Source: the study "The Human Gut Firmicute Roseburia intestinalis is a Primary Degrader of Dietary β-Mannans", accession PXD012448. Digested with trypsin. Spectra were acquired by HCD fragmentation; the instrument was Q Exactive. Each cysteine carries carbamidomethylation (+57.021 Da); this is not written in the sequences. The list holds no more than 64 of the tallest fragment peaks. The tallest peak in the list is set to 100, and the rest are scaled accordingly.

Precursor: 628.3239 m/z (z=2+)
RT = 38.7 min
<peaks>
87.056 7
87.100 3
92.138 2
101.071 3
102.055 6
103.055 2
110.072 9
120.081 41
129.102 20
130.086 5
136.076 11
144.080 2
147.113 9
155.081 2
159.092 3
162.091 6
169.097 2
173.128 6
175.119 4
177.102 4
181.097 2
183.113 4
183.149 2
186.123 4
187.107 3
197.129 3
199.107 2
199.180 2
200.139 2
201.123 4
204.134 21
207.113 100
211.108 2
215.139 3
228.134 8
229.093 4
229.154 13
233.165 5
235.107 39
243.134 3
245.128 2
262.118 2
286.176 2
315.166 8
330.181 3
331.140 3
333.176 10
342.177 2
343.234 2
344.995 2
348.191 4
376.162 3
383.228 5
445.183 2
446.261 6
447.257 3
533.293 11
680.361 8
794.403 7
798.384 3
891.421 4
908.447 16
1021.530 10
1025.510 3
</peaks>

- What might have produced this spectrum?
  SFLNNFSLEGK
Assignment confidence: very strong

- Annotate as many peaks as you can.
  147.113 → y1+
204.134 → y2+
333.176 → y3+
446.261 → y4+
533.293 → y5+
680.361 → y6+
794.403 → y7+
908.447 → y8+
1021.530 → y9+
235.107 → b2+
348.191 → b3+
129.102 → y1-H2O+
130.086 → y1-NH3+
186.123 → y2-H2O+
187.107 → y2-NH3+
315.166 → y3-H2O+
891.421 → y8-NH3+
330.181 → b3-H2O+
207.113 → a2+
173.128 → int. SL-CO
183.113 → int. SL-H2O
200.139 → int. LN-CO
201.123 → int. SL
215.139 → int. LE-CO
228.134 → int. LN
229.093 → int. NN
243.134 → int. LE
262.118 → int. NF
342.177 → int. LNN
376.162 → int. NNF
87.056 → Imm-N
102.055 → Imm-E
120.081 → Imm-F

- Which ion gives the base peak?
  The peak at m/z 207.113 is a2+: the first 2 residues (SF), charge 1+, minus CO.